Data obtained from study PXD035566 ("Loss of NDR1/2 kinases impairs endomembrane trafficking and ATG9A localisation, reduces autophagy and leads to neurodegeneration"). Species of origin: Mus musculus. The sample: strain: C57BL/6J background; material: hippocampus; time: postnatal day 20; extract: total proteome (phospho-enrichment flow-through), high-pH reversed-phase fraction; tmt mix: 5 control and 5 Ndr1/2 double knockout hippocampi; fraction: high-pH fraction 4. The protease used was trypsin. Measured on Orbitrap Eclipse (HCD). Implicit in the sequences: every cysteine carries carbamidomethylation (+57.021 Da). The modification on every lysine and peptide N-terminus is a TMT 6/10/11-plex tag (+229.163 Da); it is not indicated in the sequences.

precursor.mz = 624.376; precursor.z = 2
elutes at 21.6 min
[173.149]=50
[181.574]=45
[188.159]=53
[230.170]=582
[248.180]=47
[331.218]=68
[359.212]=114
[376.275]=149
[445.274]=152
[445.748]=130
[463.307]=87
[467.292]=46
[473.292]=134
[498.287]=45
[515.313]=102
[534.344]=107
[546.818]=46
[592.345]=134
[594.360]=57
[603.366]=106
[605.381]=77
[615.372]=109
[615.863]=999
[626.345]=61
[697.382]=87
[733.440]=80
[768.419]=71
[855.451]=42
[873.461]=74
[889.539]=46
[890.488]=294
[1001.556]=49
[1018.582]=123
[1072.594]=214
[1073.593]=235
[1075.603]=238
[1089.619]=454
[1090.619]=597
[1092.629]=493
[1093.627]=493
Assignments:
230.170: tag ion
331.218: a1
359.212: b1
376.275: y1
445.274: y6^2+
463.307: y2
498.287: b2-NH3
515.313: b2
534.344: y3
605.381: y4
615.372: parent-H2O^2+
615.863: parent-NH3^2+
626.345: b3-NH3
697.382: b4-NH3
733.440: y5
768.419: b5-NH3
855.451: b6-NH3
889.539: y6
Best candidate: ERQAASK (firm, 99%)
Elemental formula: C47[13C]8H96N14[15N]2O16
Calculated mass: 1246.7399 Da
Bond coverage: 6 of 6
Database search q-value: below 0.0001
Observed mass: 1246.737 Da
Residues whose order the peaks leave open: none